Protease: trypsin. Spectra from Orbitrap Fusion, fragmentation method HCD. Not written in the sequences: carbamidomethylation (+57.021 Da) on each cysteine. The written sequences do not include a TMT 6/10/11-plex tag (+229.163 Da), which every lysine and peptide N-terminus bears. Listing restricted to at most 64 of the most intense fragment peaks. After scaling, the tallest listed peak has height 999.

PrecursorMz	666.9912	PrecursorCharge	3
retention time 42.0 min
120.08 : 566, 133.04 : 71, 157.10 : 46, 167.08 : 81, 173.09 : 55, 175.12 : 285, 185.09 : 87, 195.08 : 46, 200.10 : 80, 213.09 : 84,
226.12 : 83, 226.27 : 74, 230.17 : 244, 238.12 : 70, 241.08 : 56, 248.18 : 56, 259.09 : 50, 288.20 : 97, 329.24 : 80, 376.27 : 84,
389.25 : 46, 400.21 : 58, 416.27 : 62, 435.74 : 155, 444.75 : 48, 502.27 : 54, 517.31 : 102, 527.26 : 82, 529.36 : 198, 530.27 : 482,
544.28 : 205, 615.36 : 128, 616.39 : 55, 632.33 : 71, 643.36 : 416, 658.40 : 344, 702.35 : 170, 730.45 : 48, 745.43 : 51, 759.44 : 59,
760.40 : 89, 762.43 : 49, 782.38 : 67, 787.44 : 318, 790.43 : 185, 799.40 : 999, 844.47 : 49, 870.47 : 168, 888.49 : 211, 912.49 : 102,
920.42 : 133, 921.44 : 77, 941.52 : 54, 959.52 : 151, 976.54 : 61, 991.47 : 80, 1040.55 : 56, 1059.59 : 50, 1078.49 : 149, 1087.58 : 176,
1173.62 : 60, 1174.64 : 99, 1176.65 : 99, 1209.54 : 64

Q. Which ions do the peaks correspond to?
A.
175.12 y1 +R
288.20 y2 +I
389.25 y3 +T
517.31 y4 +Q
632.33 y5 +D
760.40 y6 +Q
920.42 y7 +C
991.47 y8 +A
1078.49 y9 +S
1209.54 y10 +M
530.27 b3 +DGQ
643.36 b4 +I
790.43 b5 +F
502.27 a3
762.43 a5
120.08 imm F
133.04 imm C(cam)
230.17 whole tag

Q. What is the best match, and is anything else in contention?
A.
1) DGQIFMSACQDQTIR (confidence 0.99)